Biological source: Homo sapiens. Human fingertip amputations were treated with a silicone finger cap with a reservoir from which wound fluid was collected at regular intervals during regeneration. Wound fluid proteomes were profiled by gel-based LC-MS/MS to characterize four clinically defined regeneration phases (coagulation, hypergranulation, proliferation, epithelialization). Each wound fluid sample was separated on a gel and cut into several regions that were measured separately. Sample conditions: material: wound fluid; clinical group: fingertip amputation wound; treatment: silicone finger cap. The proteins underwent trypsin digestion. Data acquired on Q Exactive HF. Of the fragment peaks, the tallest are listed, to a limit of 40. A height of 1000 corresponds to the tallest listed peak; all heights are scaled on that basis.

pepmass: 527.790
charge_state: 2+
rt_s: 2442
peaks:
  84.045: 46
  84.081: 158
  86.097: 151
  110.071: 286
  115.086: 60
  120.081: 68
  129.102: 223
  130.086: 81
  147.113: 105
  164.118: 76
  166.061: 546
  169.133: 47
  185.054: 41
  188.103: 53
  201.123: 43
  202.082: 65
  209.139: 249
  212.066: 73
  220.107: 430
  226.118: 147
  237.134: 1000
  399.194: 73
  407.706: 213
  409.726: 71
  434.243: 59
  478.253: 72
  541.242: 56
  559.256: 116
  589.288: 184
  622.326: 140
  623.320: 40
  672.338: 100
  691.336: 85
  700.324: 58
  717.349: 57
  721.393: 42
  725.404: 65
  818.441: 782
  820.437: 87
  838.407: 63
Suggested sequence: VHPVSTM(cam)VK
Conf.: fair, 75%
Precursor neutral mass: 1053.565 Da
What each peak is: y1 147.113, y3 434.243, y5 622.326, y6 721.393, y7 818.441, y7^2 409.726, y8^2 478.253, b2 237.134, y1-H2O 129.102, y1-NH3 130.086, a2 209.139, internal PVSTM(cam)V 672.338, K-NH3 immonium 84.081, H immonium 110.071